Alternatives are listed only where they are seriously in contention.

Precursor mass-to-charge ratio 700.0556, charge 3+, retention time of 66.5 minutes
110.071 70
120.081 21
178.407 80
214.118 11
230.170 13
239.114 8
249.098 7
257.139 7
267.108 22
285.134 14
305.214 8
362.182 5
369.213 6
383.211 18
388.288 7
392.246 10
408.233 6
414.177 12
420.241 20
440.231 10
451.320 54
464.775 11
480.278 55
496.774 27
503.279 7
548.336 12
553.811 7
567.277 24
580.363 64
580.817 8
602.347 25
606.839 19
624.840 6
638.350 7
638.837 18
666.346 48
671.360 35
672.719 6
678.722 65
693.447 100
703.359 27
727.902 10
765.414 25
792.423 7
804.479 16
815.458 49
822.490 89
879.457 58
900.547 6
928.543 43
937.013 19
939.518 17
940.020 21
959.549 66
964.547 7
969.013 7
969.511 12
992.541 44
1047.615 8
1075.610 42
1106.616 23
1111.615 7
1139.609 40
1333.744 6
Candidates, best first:
1) (tmtpro)-DM(ox)VVNLFHELEK(tmtpro) (0.99)
Mods: a TMTpro tag on the N-terminus, oxidation on M2 and a TMTpro tag on K12
Elemental formula: C82[13C]14H154N18[15N]4O27S
Monoisotopic mass: 2097.1426 Da
Protein match: Tuftelin-interacting protein 11 (TFIP11, Q9UBB9)
Neutral mass: 2097.145 Da
Peak labels: Imm-H = 110.071, Imm-F = 120.081, VN internal = 214.118, HE-CO internal = 239.114, HE-H2O internal = 249.098, FH-CO internal = 257.139, HE internal = 267.108, FH internal = 285.134, whole tag = 305.214, a1 = 392.246, FHE internal = 414.177, b1 = 420.241, y1 = 451.320, y5²⁺ = 480.278, b2-CH4SO = 503.279, y6²⁺ = 553.811, b2 = 567.277, y2 = 580.363, b3-CH4SO = 602.347, a3 = 638.350, b8²⁺ = 638.837, b3 = 666.346, parent-CH4SO³⁺ = 678.722, y3 = 693.447, b9²⁺ = 703.359, b4 = 765.414, y4-H2O = 804.479, b5-CH4SO = 815.458, y4 = 822.490, b5 = 879.457, b6-CH4SO = 928.543, y5 = 959.549, a6 = 964.547, b6 = 992.541, b7-CH4SO = 1075.610, y6 = 1106.616, a7 = 1111.615, b7 = 1139.609, y8 = 1333.744

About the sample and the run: Sample from Homo sapiens. Proteolysis: trypsin. Spectra were recorded on Orbitrap Fusion Lumos using HCD fragmentation.